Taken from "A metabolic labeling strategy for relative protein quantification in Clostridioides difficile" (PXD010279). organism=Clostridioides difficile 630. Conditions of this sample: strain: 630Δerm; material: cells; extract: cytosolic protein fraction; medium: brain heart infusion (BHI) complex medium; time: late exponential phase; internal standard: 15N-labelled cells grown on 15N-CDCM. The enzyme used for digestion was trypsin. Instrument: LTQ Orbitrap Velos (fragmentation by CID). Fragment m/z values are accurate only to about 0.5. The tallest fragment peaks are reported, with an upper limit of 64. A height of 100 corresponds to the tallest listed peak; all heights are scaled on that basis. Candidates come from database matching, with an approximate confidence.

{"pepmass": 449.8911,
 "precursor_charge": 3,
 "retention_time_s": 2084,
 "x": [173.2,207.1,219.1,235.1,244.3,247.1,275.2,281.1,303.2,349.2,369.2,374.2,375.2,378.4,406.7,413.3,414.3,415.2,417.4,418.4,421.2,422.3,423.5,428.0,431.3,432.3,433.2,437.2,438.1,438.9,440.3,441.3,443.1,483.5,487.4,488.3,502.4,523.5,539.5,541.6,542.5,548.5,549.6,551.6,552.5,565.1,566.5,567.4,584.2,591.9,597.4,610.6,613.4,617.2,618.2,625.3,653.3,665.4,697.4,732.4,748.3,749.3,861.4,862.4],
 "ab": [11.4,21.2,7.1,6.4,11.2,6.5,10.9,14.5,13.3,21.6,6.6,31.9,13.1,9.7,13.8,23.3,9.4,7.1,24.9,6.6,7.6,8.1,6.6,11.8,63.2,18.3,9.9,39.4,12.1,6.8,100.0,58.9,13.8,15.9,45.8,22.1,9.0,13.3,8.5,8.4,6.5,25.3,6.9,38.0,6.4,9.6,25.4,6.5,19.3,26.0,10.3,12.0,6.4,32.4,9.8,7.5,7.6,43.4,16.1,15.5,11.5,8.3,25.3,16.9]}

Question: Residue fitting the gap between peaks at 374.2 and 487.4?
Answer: The spacing of 113.2 matches leucine or isoleucine (L/I), whose residue mass is 113.1.

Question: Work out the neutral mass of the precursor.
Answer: Multiplying (m/z − 1.00728) by 3 gives a neutral mass of 1346.651 Da.

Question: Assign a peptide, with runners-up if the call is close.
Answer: DMDKEEIIAQR (firm)

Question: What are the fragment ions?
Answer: 303.2 is y2 | 374.2 is y3 | 487.4 is y4 | 551.6 is y9++ | 617.2 is y10++ | 247.1 is b2 | 748.3 is b6 | 861.4 is b7 | 431.3 is b7++ | 523.5 is b9++ | 422.3 is b7-H2O++ | 219.1 is a2 | 862.4 is b7 iso1

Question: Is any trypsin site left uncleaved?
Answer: No cut occurred after K4, so the count is 1.

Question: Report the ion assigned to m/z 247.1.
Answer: The peak at m/z 247.1 is the ion b2, which here means the first 2 residues (DM), charge 1+.